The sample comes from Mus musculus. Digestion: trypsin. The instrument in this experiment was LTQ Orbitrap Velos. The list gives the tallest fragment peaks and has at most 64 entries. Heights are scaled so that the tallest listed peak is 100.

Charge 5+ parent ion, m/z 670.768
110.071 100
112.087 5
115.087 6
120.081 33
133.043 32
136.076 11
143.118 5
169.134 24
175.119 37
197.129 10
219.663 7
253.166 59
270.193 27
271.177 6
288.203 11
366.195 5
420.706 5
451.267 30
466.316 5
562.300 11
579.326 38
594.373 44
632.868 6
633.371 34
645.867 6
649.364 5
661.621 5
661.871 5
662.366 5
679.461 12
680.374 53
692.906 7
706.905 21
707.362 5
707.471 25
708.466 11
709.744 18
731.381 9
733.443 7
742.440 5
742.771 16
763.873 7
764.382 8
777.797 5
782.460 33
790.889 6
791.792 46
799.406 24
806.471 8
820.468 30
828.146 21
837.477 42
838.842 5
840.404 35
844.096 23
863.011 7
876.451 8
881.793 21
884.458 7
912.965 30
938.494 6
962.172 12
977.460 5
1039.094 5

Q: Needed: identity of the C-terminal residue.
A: Arginine [R].

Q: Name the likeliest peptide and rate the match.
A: LRPVAGLLSSRDFLGGLAFRVFHC(cam)TQYIR, probability 99%

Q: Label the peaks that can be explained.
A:
m/z 110.07: H immonium
m/z 112.09: R-NH3 immonium
m/z 120.08: F immonium
m/z 133.04: C(cam) immonium
m/z 136.08: Y immonium
m/z 169.13: internal-PV-CO
m/z 175.12: y1
m/z 197.13: internal-PV
m/z 253.17: b2-NH3
m/z 270.19: b2
m/z 271.18: y2-NH3
m/z 288.20: y2
m/z 420.71: y6++
m/z 451.27: y3
m/z 466.32: b4
m/z 562.30: y4-NH3
m/z 579.33: y4
m/z 594.37: b6
m/z 633.37: b12++
m/z 662.37: y5-H2O
m/z 680.37: y5
m/z 706.91: b13++
m/z 709.74: b20+++
m/z 742.77: b21+++
m/z 790.89: y12-NH3++
m/z 791.79: b22+++
m/z 799.41: y12++
m/z 820.47: b16++
m/z 837.48: b23+++
m/z 840.40: y6
m/z 844.10: y21+++
m/z 881.79: y22+++
m/z 884.46: y14++
m/z 912.97: y15++
m/z 938.49: y24+++
m/z 962.17: y25+++
m/z 977.46: y7

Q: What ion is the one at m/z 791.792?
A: mz=791.792; ion=b22+++; description=the first 22 residues (LRPVAGLLSSRDFLGGLAFRVF), charge 3+

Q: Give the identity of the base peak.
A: m/z 110.071 is identified as H immonium, representing the immonium ion of histidine.

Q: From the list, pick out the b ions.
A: b2, b4, b6, b12, b13, b16, b20, b21, b22 and b23.